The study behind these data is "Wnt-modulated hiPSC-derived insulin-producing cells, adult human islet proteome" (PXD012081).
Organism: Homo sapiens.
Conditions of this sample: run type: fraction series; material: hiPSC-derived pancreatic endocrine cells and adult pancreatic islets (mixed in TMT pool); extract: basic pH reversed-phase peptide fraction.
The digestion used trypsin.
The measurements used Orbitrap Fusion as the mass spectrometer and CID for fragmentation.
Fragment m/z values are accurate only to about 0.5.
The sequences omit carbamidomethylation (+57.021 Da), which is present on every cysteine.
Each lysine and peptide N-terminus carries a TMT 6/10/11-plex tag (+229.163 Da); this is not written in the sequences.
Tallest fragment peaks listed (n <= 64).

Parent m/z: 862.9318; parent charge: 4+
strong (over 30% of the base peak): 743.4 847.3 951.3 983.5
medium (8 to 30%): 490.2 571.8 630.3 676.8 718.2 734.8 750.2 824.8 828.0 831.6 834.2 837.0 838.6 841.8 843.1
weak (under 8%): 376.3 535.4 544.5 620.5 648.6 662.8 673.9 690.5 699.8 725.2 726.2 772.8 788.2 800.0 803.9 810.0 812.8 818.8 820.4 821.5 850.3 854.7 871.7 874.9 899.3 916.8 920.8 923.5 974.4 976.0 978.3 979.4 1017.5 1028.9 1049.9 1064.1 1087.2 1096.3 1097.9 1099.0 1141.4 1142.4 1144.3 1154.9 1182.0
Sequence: YKVEYPIM(+15.99)YSTDPENGHIFNCIQR
Assignment confidence: confident
Modifications: oxidation on M8
Monoisotopic mass: 3447.6997 Da
Mass error: -0.5 ppm
Share of listed intensity explained: 14%
Cleavages seen: 6 of 23
Taxon: Homo sapiens
Precursor neutral mass: 3447.698 Da
Order not shown by the fragments: Y1-K2, V3-E4, P6-I7, M8-Y9, S10-I18, F19-R24
Identified fragments:
676.8 b7 2+
750.2 b2
831.6 b9 2+
837.0 y6
841.8 y14-H2O 2+
978.3 b4
1141.4 b5
1142.4 b5 13C